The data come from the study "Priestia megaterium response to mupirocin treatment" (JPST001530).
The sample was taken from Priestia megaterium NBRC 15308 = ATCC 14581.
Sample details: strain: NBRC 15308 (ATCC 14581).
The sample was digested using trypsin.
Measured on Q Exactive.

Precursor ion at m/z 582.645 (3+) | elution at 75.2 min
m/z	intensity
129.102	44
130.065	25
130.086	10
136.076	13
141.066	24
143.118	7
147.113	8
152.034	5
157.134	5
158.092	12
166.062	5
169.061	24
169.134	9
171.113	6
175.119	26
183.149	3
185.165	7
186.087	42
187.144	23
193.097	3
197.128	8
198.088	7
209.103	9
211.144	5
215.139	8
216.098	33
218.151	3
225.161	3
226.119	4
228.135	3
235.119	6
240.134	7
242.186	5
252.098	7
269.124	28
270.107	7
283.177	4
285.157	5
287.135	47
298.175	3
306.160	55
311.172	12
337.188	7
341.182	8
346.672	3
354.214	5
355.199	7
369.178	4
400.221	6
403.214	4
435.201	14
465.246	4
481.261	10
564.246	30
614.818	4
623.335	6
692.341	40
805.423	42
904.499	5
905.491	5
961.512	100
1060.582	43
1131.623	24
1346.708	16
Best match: ANTLTNAVGVLKEEMR
Posterior probability: 0.99
Bonds covered: 14 of 15; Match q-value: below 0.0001; Measured neutral mass: 1744.913 Da; Residues the ladder does not order: A1-N2
Ion assignments: 143.118 [int AV-CO]; 158.092 [a2]; 169.061 [b2-NH3]; 171.113 [int AV]; 175.119 [y1]; 186.087 [b2]; 187.144 [int TL-CO]; 197.128 [int TL-H2O]; 198.088 [int NT-H2O]; 215.139 [int TL]; 216.098 [int NT]; 228.135 [int AVG]; 242.186 [int LK]; 269.124 [b3-H2O]; 270.107 [b3-NH3]; 285.157 [int NAV]; 287.135 [b3]; 306.160 [y2]; 346.672 [y5++]; 400.221 [b4]; 403.214 [y6++]; 435.201 [y3]; 481.261 [y8++]; 564.246 [y4]; 614.818 [y11-NH3++]; 623.335 [y11++]; 692.341 [y5]; 805.423 [y6]; 904.499 [y7]; 961.512 [y8]; 1060.582 [y9]; 1131.623 [y10]; 1346.708 [y12]